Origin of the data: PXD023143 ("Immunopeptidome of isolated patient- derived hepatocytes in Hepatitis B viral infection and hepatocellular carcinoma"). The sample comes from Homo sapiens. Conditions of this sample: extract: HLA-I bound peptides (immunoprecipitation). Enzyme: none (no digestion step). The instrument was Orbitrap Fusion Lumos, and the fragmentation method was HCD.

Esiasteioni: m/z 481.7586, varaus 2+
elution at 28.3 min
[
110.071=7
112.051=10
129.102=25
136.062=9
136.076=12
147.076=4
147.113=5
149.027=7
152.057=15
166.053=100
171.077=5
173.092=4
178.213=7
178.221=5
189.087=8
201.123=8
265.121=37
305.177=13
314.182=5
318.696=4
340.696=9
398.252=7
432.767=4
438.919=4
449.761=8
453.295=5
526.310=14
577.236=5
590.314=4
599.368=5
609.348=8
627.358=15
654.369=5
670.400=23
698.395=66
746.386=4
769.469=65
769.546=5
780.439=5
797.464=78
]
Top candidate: RQIQTAVM[+15.9949] (high, 99%)
Theoretical neutral mass: 961.5015 Da; Precursor mass error: +1.2 ppm; Explained intensity: 74%; Backbone bonds with an ion: 5 of 7; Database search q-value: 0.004; Taxon: Homo sapiens; Precursor neutral mass: 961.503 Da; Stretches of unproven order: R1-I3
Assigned peaks:
166.053 → y1
265.121 → y2
398.252 → b3
526.310 → b4
627.358 → b5
314.182 → b5^2+
698.395 → b6
797.464 → b7
201.123 → y2-CH4SO
609.348 → b5-H2O
305.177 → b5-H2O^2+
340.696 → b6-H2O^2+
780.439 → b7-NH3
670.400 → a6
769.469 → a7
449.761 → precursor-CH4SO^2+
173.092 → internal-TA